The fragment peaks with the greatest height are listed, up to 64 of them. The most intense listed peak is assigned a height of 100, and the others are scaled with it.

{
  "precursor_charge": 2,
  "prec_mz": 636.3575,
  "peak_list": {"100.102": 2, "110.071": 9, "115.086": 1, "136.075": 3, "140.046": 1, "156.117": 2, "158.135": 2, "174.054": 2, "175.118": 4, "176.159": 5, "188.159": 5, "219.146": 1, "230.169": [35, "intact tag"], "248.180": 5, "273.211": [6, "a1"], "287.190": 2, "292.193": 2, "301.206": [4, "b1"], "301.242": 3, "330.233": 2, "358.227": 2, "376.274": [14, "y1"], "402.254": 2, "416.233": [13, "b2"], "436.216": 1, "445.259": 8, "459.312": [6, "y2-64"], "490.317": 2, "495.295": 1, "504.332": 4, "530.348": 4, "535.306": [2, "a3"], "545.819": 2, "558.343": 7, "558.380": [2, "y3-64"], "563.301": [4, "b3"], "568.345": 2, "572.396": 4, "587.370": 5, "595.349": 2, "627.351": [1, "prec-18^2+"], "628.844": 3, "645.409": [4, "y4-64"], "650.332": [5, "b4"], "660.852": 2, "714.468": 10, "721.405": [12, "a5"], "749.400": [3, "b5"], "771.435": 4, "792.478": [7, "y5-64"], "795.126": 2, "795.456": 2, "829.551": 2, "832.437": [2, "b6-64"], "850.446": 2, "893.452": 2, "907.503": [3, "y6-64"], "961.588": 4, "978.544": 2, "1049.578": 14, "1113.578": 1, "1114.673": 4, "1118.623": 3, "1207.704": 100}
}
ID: [+229.1629]-ADFSVM[+15.9949]K[+229.1629] (confidence 90%)
Modified residues: a TMT 6/10/11-plex tag on the N-terminus, oxidation on M6 and a TMT 6/10/11-plex tag on K7; Theoretical neutral mass: 1270.6997 Da; Precursor mass error: +0.6 ppm; Cleavages seen: 6 of 6; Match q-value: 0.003; Measured neutral mass: 1270.700 Da; Order not fixed by the main ion series: none

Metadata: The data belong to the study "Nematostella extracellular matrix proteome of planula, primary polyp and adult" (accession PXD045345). Species of origin: Nematostella vectensis. Sample details: material: decellularized mesoglea (extracellular matrix). Cleaved with trypsin. The measurements were made on Q Exactive.